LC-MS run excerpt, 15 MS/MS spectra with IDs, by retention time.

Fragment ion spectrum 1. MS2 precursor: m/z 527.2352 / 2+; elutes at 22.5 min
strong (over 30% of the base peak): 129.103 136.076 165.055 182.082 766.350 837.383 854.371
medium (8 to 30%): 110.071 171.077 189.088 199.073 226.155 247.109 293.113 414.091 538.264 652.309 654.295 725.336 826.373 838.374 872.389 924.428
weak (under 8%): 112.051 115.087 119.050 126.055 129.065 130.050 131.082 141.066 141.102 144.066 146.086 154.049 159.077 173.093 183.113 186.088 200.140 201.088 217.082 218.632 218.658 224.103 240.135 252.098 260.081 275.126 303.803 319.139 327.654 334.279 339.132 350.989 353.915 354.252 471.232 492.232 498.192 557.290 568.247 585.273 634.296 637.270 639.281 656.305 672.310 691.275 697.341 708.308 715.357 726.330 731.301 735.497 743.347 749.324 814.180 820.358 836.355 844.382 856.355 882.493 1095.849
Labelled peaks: y1 = 182.082, y4 = 538.264, y5 = 652.309, y6 = 766.350, y7 = 837.383, y8 = 924.428, b2 = 217.082, b6 = 672.310, b7 = 743.347, b8 = 872.389, y2-H2O = 293.113, y5-H2O = 634.296, y6-NH3 = 749.324, y7-NH3 = 820.358, b2-H2O = 199.073, b5-H2O = 498.192, b6-H2O = 654.295, b6-H2O++ = 327.654, b7-H2O = 725.336, b8-H2O = 854.371, a2 = 189.088, internal-SA-CO = 131.082, internal-SA-H2O = 141.066, internal-SA = 159.077, internal-AE-CO = 173.093, internal-AN = 186.088, internal-AE = 201.088, internal-NRAE = 471.232, imm(Y) = 136.076
Matches:
1) ESANNRAEY (0.99)
PTMs: none
Chemical formula: C42H64N14O18
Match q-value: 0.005
Residues the ladder does not order: none

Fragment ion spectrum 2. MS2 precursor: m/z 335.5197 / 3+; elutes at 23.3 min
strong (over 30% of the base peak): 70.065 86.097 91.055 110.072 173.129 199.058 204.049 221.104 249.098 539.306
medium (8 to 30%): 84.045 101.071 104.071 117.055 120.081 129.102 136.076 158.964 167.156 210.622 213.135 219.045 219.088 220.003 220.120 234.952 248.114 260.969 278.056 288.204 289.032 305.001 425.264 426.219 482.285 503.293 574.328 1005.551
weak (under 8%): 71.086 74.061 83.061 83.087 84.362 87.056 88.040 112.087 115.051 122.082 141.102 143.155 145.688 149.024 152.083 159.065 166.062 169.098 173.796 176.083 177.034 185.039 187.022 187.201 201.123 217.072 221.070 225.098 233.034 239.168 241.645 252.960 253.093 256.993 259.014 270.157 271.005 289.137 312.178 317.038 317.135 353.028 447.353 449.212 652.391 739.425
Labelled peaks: y2 = 288.204, y3 = 425.264, y3++ = 213.135, y4 = 482.285, y4++ = 241.645, y5 = 539.306, y5++ = 270.157, y6 = 652.391, y7 = 739.425, b2-H2O = 248.114, b2-NH3 = 249.098, b4-NH3 = 449.212, a1 = 101.071, imm(Q-NH3) = 84.045, imm(L/I) = 86.097, imm(H) = 110.072, imm(R-NH3) = 112.087
Matches:
1) QHSLGGHRL (0.99)
PTMs: none
Chemical formula: C42H69N17O12
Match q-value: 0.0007
Residues the ladder does not order: Q1-H2, R8-L9

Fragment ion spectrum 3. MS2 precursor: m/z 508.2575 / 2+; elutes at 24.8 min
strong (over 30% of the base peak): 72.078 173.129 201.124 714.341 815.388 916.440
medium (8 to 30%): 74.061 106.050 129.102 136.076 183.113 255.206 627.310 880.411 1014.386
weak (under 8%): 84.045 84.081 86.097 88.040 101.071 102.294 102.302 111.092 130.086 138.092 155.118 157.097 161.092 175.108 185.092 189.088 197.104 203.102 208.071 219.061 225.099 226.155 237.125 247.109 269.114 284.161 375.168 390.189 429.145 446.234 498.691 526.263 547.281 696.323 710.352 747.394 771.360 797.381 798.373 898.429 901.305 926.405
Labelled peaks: y1 = 106.050, y2 = 269.114, y4 = 526.263, y5 = 627.310, y6 = 714.341, y7 = 815.388, y8 = 916.440, b2 = 201.124, b7 = 747.394, y1-H2O = 88.040, y7-H2O = 797.381, y8-H2O = 898.429, b2-H2O = 183.113, b3-H2O = 284.161, a2 = 173.129, internal-TS-CO = 161.092, internal-TT-CO = 175.108, internal-TT-H2O = 185.092, internal-TS = 189.088, internal-TT = 203.102, internal-TSTR = 446.234, imm(T) = 74.061, imm(Y) = 136.076
Matches:
1) VTTSTRTYS (0.99)
PTMs: none
Chemical formula: C42H70N12O17
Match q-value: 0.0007
Residues the ladder does not order: R6-T7

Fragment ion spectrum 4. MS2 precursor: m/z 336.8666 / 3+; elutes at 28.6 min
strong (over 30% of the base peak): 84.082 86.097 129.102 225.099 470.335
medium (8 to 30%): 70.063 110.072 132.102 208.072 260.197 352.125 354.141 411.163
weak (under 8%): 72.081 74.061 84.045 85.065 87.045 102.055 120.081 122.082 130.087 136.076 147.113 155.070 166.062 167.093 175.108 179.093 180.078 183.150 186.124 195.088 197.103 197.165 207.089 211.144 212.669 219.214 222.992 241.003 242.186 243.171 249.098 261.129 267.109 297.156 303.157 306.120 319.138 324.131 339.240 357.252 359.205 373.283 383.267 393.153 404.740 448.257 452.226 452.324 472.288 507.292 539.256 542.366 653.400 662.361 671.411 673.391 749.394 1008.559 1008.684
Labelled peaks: y1 = 132.102, y2 = 260.197, y3 = 373.283, y4 = 470.335, b2 = 225.099, b3 = 354.141, b4 = 411.163, b5 = 539.256, b7 = 749.394, y2-H2O = 242.186, y2-NH3 = 243.171, y4-H2O = 452.324, b2-H2O = 207.089, b4-H2O = 393.153, b5-H2O++ = 261.129, a2 = 197.103, internal-PL-CO = 183.150, internal-GK = 186.124, internal-PL = 211.144, internal-HE-H2O = 249.098, internal-HE = 267.109, internal-HEG-H2O = 306.120, internal-HEG = 324.131, internal-KPL = 339.240, internal-HEGK = 452.226, imm(P) = 70.063, imm(E-H2O) = 84.045, imm(K-NH3) = 84.082, imm(L/I) = 86.097, imm(E) = 102.055, imm(H) = 110.072
Matches:
1) SHEGKPLKL (0.99)
PTMs: none
Chemical formula: C45H77N13O13
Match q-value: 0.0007
Residues the ladder does not order: S1-H2

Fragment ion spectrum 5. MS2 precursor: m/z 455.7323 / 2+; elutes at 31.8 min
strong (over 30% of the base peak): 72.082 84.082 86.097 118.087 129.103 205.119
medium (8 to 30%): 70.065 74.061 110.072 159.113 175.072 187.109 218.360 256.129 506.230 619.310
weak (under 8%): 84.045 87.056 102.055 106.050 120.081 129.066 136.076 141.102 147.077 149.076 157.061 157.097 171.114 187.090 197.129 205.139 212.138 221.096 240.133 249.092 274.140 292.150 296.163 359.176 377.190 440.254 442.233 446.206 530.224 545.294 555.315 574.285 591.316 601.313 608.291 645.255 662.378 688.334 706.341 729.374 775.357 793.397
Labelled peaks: y1 = 118.087, y2 = 205.119, y3 = 292.150, y6 = 662.378, b2 = 249.092, b3 = 377.190, b4 = 506.230, b5 = 619.310, b6 = 706.341, y2-H2O = 187.109, y3-H2O = 274.140, b3-H2O = 359.176, b4-CH4SO = 442.233, b5-CH4SO = 555.315, b5-H2O = 601.313, b6-H2O = 688.334, b7-H2O = 775.357, a2 = 221.096, a5 = 591.316, internal-SS-CO = 147.077, internal-SS-H2O = 157.061, internal-SS = 175.072, imm(V) = 72.082, imm(T) = 74.061, imm(E-H2O) = 84.045, imm(K-NH3) = 84.082, imm(L/I) = 86.097, imm(E) = 102.055
Matches:
1) M(ox)TKEISSV (0.99)
PTMs: oxidation on M1
Chemical formula: C37H67N9O15S
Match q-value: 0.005
Residues the ladder does not order: M1-T2

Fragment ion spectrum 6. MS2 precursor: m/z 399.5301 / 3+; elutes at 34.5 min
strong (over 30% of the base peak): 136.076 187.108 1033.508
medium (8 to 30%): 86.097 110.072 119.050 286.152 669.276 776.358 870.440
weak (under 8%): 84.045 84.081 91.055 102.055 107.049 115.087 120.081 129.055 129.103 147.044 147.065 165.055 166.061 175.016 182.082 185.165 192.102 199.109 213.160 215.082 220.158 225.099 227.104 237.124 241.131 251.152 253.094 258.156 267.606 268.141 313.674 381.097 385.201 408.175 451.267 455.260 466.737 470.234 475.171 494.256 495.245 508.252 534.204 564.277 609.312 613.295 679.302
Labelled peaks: y1 = 182.082, y3 = 408.175, y4 = 564.277, y5 = 679.302, y6 = 776.358, y7++ = 466.737, y8 = 1033.508, b8++ = 508.252, a2 = 237.124, internal-PE-CO = 199.109, internal-PE = 227.104, internal-TR = 258.156, internal-TRPD = 470.234, imm(E-H2O) = 84.045, imm(E) = 102.055, imm(Y) = 136.076
Matches:
1) YTRPDRPEY (0.99)
PTMs: none
Chemical formula: C53H77N15O17
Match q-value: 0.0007
Residues the ladder does not order: P7-E8

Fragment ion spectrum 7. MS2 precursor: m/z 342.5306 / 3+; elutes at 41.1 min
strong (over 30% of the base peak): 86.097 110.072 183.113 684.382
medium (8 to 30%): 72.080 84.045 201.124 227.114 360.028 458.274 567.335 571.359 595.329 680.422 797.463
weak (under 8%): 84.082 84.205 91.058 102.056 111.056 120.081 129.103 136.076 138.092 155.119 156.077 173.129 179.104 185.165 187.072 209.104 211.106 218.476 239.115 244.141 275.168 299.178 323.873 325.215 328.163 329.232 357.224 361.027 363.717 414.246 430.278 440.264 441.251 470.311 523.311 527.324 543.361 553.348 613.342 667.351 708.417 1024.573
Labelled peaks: y2 = 227.114, y3 = 328.163, y4 = 441.251, y5++ = 299.178, y6 = 684.382, y7 = 797.463, y2-H2O = 209.104, y6-NH3 = 667.351, b2-H2O = 211.106, a1 = 102.056, a2 = 201.124, internal-TH = 239.115, internal-SR = 244.141, internal-ISR = 357.224, internal-SRIT = 458.274, internal-ISRI = 470.311, imm(V) = 72.080, imm(E-H2O) = 84.045, imm(L/I) = 86.097, imm(H) = 110.072
Matches:
1) EVISRITHA (0.99)
PTMs: none
Chemical formula: C44H76N14O14
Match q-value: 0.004
Residues the ladder does not order: E1-V2, H8-A9

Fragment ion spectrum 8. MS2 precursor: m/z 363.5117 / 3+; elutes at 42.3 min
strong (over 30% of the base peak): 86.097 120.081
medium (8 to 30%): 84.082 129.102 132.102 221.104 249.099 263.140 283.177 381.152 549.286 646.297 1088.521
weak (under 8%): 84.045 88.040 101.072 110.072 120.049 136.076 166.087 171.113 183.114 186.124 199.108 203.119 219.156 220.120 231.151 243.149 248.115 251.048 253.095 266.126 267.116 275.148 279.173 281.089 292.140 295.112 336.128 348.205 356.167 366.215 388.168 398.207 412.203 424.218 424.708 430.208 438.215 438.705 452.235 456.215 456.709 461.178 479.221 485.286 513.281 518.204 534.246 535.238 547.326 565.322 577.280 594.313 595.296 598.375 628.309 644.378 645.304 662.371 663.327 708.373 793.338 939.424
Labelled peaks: y1 = 132.102, y2 = 279.173, y6 = 708.373, y7++ = 412.203, b2 = 266.126, b3 = 381.152, b6 = 663.327, b8++ = 479.221, y5-CH4SO = 547.326, y6-CH4SO = 644.378, b2-H2O = 248.115, b2-NH3 = 249.099, b4-NH3 = 461.178, b5-NH3 = 518.204, b6-H2O = 645.304, b6-NH3 = 646.297, b7-NH3 = 793.338, b8-H2O = 939.424, a1 = 101.072, parent = 1088.521, internal-GK = 186.124, internal-HD = 253.095, internal-M(ox)F-CO = 267.116, internal-PGK = 283.177, internal-M(ox)F = 295.112, internal-DPGK = 398.207, internal-PGKM(ox)F = 577.280, imm(Q-NH3) = 84.045, imm(K-NH3) = 84.082, imm(L/I) = 86.097, imm(D) = 88.040, imm(H) = 110.072, imm(F) = 120.081
Matches:
1) QHDPGKM(ox)FI (0.99)
PTMs: oxidation on M7
Chemical formula: C48H73N13O14S
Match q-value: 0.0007
Residues the ladder does not order: Q1-H2, P4-K6

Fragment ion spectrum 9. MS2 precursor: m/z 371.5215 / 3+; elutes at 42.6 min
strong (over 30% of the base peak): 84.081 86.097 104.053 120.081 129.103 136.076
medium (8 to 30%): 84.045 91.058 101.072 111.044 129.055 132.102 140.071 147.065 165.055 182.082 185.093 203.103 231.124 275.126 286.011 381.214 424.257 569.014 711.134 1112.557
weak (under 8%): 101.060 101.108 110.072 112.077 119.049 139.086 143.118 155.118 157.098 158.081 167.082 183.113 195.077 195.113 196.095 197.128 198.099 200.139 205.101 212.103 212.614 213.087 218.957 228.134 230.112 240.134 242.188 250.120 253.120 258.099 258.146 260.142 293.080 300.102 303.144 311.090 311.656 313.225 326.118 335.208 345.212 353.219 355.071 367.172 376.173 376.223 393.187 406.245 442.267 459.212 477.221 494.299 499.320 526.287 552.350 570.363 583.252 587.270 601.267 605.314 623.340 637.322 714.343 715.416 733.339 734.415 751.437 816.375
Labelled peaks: y1 = 132.102, b2 = 275.126, b3 = 376.173, b4 = 477.221, b5++ = 303.144, b6 = 733.339, b6++ = 367.172, b4-H2O = 459.212, b4-H2O++ = 230.112, b5-H2O = 587.270, b7-H2O = 816.375, parent = 1112.557, imm(Q-NH3) = 84.045, imm(L/I) = 86.097, imm(Q) = 101.072, imm(H) = 110.072, imm(F) = 120.081
Matches:
1) HHTTQQTFL (0.99)
PTMs: none
Chemical formula: C49H73N15O15
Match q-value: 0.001
Residues the ladder does not order: T7-F8

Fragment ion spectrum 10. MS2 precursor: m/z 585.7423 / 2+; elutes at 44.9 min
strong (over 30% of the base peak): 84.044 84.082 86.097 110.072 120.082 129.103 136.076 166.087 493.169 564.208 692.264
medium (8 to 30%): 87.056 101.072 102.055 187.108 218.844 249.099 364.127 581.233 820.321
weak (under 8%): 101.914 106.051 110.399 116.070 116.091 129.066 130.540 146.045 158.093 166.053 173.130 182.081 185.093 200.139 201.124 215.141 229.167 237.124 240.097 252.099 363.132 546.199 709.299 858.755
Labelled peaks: y1 = 166.087, y2 = 237.124, b2 = 249.099, b3 = 364.127, b4 = 493.169, b5 = 564.208, b6 = 692.264, b7 = 820.321, b5-H2O = 546.199, a1 = 84.044, imm(N) = 87.056, imm(Q) = 101.072, imm(E) = 102.055, imm(H) = 110.072, imm(F) = 120.082
Matches:
1) (pyro)-QHDEAQQNAF (0.90)
PTMs: cyclisation to pyroglutamate on the N-terminus
Chemical formula: C49H67N15O19
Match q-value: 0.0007
Residues the ladder does not order: Q1-H2

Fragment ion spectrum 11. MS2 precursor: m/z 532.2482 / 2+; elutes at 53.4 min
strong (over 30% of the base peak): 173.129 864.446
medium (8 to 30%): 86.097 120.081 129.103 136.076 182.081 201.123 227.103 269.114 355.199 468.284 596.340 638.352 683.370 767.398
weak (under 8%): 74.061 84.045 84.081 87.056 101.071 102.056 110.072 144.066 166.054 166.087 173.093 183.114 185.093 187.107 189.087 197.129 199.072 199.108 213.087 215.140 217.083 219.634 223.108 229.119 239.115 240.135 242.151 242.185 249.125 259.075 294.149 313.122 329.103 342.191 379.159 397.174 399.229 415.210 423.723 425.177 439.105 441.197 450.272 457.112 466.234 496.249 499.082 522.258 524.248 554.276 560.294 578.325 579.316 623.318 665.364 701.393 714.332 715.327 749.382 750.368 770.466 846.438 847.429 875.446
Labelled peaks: y1 = 166.087, y2 = 313.122, b2 = 239.115, b4 = 425.177, b5 = 524.248, b6 = 623.318, y2-CH4SO = 249.125, b8-NH3++ = 441.197, a1 = 74.061, a5 = 496.249, imm(Q-NH3) = 84.045, imm(Q) = 101.071, imm(H) = 110.072, imm(F) = 120.081
Matches:
1) THADVVQM(ox)F (0.90)
PTMs: oxidation on M8
Chemical formula: C46H70N12O15S
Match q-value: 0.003
Residues the ladder does not order: T1-H2, A3-D4

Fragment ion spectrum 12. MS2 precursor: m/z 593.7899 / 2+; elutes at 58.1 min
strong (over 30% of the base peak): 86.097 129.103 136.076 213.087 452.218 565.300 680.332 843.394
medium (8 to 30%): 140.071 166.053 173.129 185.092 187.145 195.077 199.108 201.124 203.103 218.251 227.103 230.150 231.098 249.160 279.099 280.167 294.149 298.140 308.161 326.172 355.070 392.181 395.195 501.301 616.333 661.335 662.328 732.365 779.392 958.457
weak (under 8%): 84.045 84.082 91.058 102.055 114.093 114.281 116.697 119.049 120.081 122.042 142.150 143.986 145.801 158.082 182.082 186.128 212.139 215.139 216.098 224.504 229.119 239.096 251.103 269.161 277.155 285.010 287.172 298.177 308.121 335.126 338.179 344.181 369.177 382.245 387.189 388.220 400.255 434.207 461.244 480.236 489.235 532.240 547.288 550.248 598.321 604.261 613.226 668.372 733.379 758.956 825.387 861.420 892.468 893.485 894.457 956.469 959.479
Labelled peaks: y1 = 166.053, y2 = 294.149, y3 = 395.195, y4 = 452.218, y5 = 565.300, y6 = 680.332, y7 = 843.394, y8 = 956.469, b2 = 231.098, b3 = 344.181, y2-CH4SO = 230.150, y4-CH4SO = 388.220, y4-H2O = 434.207, y5-CH4SO = 501.301, y5-H2O = 547.288, y6-CH4SO = 616.333, y7-CH4SO = 779.392, y7-H2O = 825.387, b2-H2O = 213.087, b3-H2O = 326.172, b4-H2O = 489.235, b5-H2O = 604.261, a1 = 102.055, a2 = 203.103, internal-TI-CO = 187.145, internal-DL-CO = 201.124, internal-TI = 215.139, internal-DL = 229.119, internal-IY-CO = 249.160, internal-YD-CO = 251.103, internal-GTK-H2O = 269.161, internal-IY = 277.155, internal-YD = 279.099, internal-GTK = 287.172, internal-DLGT = 387.189, internal-IYD = 392.181, internal-LGTK = 400.255, imm(E-H2O) = 84.045, imm(K-NH3) = 84.082, imm(L/I) = 86.097, imm(Y) = 136.076
Matches:
1) ETIYDLGTKM(ox) (0.99)
PTMs: oxidation on M10
Chemical formula: C51H83N11O19S
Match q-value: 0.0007
Residues the ladder does not order: E1-T2

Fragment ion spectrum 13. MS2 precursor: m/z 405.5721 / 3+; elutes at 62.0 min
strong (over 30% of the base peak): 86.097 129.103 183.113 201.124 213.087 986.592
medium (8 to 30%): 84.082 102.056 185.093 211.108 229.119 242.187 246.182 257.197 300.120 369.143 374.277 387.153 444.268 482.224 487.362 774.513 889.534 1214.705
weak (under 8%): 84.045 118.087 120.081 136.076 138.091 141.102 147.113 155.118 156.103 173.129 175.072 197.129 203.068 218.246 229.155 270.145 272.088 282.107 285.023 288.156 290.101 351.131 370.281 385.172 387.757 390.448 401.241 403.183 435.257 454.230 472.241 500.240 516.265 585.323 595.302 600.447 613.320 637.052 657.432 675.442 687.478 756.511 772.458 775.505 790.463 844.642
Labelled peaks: y1 = 118.087, y2 = 246.182, y3 = 374.277, y4 = 487.362, y5 = 600.447, y6 = 687.478, y7 = 774.513, y7++ = 387.757, y8 = 889.534, y9 = 986.592, b2 = 229.119, y2-NH3 = 229.155, b2-H2O = 211.108, a1 = 102.056, a2 = 201.124, parent = 1214.705, internal-SSI-H2O = 270.145, internal-DSS-H2O = 272.088, internal-PDS-H2O = 282.107, internal-SSI = 288.156, internal-DSS = 290.101, internal-PDS = 300.120, internal-LKK = 370.281, internal-PDSS = 387.153, internal-SSIL = 401.241, internal-DSSI = 403.183, internal-PDSSI = 500.240, internal-PDSSIL = 613.320, imm(E-H2O) = 84.045, imm(K-NH3) = 84.082, imm(L/I) = 86.097
Matches:
1) EVPDSSILKKV (0.99)
PTMs: none
Chemical formula: C54H95N13O18
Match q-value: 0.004
Residues the ladder does not order: E1-V2

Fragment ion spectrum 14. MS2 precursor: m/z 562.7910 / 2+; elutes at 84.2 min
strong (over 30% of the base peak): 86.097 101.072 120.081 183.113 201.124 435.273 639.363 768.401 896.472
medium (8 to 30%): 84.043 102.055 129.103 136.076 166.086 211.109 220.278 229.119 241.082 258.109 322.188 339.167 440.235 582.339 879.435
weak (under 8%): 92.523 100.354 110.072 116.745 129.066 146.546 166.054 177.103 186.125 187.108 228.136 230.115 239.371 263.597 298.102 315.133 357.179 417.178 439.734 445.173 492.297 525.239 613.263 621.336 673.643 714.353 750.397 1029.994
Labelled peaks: y1 = 166.086, y2 = 322.188, y3 = 435.273, y4 = 582.339, y5 = 639.363, y6 = 768.401, y7 = 896.472, b2 = 229.119, b3 = 357.179, y6-H2O = 750.397, y7-NH3 = 879.435, y7-H2O++ = 439.734, b2-H2O = 211.109, b3-H2O = 339.167, b5-H2O = 525.239, a1 = 102.055, a2 = 201.124, internal-VQ = 228.136, internal-QE-CO = 230.115, internal-QE = 258.109, internal-QEG = 315.133, imm(E-H2O) = 84.043, imm(L/I) = 86.097, imm(Q) = 101.072, imm(F) = 120.081
Matches:
1) EVQEGFLRF (0.99)
PTMs: none
Chemical formula: C52H77N13O15
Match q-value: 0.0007
Residues the ladder does not order: E1-V2

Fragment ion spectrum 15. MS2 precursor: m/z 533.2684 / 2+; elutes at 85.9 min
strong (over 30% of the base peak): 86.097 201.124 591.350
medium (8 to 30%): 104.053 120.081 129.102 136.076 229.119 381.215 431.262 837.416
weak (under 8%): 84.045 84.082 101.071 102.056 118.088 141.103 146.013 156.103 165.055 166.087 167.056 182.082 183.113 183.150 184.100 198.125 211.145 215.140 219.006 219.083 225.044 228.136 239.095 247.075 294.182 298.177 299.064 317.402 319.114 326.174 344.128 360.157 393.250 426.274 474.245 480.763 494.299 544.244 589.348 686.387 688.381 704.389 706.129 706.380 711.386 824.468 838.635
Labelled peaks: y1 = 166.087, y2 = 294.182, y3 = 381.215, y4 = 494.299, y5 = 591.350, y6 = 706.380, y7 = 837.416, b2 = 229.119, b3 = 360.157, a2 = 201.124, internal-PI-CO = 183.150, internal-PI = 211.145, internal-MD = 247.075, internal-PIS = 298.177, internal-DPI = 326.174, internal-MDP = 344.128, internal-PISK = 426.274, imm(K-NH3) = 84.082, imm(L/I) = 86.097, imm(M) = 104.053, imm(F) = 120.081
Matches:
1) DIMDPISKF (0.99)
PTMs: none
Chemical formula: C48H76N10O15S
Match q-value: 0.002
Residues the ladder does not order: D1-I2

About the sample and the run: This one is from Homo sapiens. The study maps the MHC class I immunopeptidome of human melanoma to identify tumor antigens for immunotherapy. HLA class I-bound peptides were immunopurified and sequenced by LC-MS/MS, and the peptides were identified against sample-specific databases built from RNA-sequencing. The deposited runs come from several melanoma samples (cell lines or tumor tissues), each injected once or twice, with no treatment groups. The sample: extract: MHC class I immunoprecipitated peptides. Keep in mind that nobody digested this sample with a protease before measuring it. The mass spectrometer used for acquisition was orbitrap.